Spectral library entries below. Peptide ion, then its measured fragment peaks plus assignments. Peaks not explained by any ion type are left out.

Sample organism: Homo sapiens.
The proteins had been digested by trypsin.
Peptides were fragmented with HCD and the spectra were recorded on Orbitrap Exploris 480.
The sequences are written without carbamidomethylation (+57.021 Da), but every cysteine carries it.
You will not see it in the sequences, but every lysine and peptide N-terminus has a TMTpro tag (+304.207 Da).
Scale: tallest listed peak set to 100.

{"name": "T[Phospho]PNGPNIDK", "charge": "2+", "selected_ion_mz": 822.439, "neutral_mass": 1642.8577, "Mz": [305.215,451.320,566.347,599.346,656.370,679.433,773.449,890.528,947.551,1061.592,1095.577,1141.613,1158.645], "RelativeIntensity": [52,100,56,13,12,14,69,34,46,14,14,14,89], "ann": ["whole tag","y1","y2","b3-H3PO4","b4-H3PO4","y3","parent-H3PO4²⁺","y5","y6","y7","b8-H3PO4","y8-NH3","y8"]}
Confidence in the match: high

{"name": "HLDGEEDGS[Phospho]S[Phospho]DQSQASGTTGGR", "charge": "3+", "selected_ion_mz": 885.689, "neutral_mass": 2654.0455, "Mz": [175.119,221.641,272.136,289.162,305.215,335.696,364.207,390.209,414.280,428.727,442.273,484.245,491.257,493.248,541.756,548.279,550.763,555.357,570.268,579.274,617.300,635.310,670.384,706.351,727.406,817.379,828.454,834.406,856.448,903.429,904.418,921.439,957.499,985.490,1032.471,1049.499,1100.516,1157.543], "RelativeIntensity": [10,6,7,22,9,17,17,23,13,34,57,10,16,17,8,58,25,33,11,21,7,98,51,100,13,17,9,43,37,8,14,83,8,23,20,15,35,21], "ann": ["y1","b1²⁺","y3-NH3","y3","whole tag","b3²⁺","b4²⁺","y4","a1","b5²⁺","b1","b6-H2O²⁺","y5","b6²⁺","b7-H2O²⁺","y6","b7²⁺","b2","b8-H2O²⁺","b8²⁺","y7-H2O","y7","b3","y8","b4","y9-NH3","a5","y9","b5","y10-H2O","y10-NH3","y10","a6","b6","y11-NH3","y11","b7","b8"]}
Confidence in the match: high

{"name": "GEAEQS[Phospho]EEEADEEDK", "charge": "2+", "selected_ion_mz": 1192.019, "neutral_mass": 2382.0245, "Mz": [305.215,362.236,451.320,463.284,491.278,534.321,562.316,566.347,663.362,677.379,691.359,695.390,791.421,806.421,819.417,824.433,888.436,939.456,1010.498,1017.481,1121.529,1139.542,1143.031,1146.521,1250.572,1268.577,1275.566,1346.613,1373.546,1379.619,1397.612,1461.629,1466.643,1590.680,1594.707,1723.746,1794.786,1834.745], "RelativeIntensity": [24,13,55,6,29,6,28,23,9,5,37,15,4,9,23,29,18,15,17,10,4,13,100,9,3,8,11,5,3,3,6,15,8,5,5,4,4,9], "ann": ["whole tag","b1","y1","a2","b2","a3","b3","y2","a4","y3-H2O","b4","y3","a5","y4-H2O","b5","y4","b6-H3PO4","y5","y6","b7-H3PO4","y7-H2O","y7","parent-H3PO4²⁺","b8-H3PO4","y8-H2O","y8","b9-H3PO4","b10-H3PO4","b9","y9-H2O","y9","b11-H3PO4","y10-H3PO4","b12-H3PO4","y11-H3PO4","y12-H3PO4","y13-H3PO4","b14-H3PO4"]}
Confidence in the match: high